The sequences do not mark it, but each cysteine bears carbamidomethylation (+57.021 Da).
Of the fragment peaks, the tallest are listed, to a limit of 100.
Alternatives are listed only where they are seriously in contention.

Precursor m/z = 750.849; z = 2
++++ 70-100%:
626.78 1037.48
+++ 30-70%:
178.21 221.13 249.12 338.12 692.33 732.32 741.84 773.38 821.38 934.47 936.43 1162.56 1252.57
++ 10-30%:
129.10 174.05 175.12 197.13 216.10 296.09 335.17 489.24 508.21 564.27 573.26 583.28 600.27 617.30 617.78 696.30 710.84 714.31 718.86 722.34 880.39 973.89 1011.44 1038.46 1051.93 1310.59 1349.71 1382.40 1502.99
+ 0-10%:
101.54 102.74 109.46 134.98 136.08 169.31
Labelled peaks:
- 626.78: y10(2+)
- 1037.48: y8
- 221.13: a2
- 936.43: y7
- 773.38: y6
- 741.84: precursor-H2O(2+)
- 1252.57: y10
- 249.12: b2
- 573.26: y4
- 175.12: y1
- 617.78: y10-H2O(2+)
- 583.28: y9(2+)
- 216.10: int. SQ
- 136.08: immonium Y
First choice: TFSQTYSLTCHR
Assignment confidence: 99%
Next best: none close
Formula: C64H97N19O21S
Calculated mass: 1499.6827 Da
Share of listed intensity explained: 43%
Bond coverage: 7 of 11

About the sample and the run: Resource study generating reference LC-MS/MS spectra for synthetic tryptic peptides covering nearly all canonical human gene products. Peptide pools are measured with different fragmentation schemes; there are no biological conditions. Conditions of this sample: run type: standard. Frag. method: HCD. Origin: chemical peptide synthesis.